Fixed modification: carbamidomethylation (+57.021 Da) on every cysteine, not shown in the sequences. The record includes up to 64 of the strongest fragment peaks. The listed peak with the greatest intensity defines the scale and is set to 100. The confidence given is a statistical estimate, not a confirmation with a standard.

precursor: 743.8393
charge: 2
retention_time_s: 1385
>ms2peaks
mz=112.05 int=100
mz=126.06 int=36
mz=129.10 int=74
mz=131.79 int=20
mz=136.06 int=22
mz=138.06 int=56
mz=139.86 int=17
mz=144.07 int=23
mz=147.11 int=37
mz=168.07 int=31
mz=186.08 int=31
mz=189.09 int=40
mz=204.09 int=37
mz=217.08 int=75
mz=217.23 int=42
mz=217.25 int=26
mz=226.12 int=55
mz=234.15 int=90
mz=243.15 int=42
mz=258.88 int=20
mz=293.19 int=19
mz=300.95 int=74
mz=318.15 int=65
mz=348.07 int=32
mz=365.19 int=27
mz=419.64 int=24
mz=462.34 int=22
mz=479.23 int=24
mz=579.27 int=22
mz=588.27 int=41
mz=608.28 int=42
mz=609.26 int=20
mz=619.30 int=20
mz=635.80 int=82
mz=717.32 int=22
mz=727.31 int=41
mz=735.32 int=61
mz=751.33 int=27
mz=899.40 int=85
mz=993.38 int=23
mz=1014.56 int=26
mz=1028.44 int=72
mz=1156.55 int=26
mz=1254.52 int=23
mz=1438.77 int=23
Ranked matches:
#1 SENKEYQENMSK	99%
PTMs: none | Chemical formula: C60H95N17O25S | Calculated monoisotopic mass: 1485.6406 Da | Mass error: +15.8 ppm | Share of listed intensity explained: 47% | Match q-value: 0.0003 | Measured neutral mass: 1485.664 Da | Residues the ladder does not order: S1-E2
What each peak is:
129.10: y1-H2O
147.11: y1
189.09: a2
217.08: b2
234.15: y2
243.15: internal NK
365.19: y3
479.23: y4
588.27: b5
608.28: y5
635.80: y10^2
735.32: prec-NH3^2
751.33: b6
899.40: y7
1028.44: y8
1156.55: y9

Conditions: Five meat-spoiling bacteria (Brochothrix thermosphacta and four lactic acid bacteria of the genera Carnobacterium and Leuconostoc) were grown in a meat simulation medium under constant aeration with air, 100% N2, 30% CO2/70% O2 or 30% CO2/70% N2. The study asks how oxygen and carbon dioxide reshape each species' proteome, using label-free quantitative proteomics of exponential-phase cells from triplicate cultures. Experimental condition: material: bacterial cells; medium: meat simulation medium; time: exponential growth phase. Peptides were produced with trypsin as the protease. MS/MS on Q Exactive HF-X, fragmentation by HCD.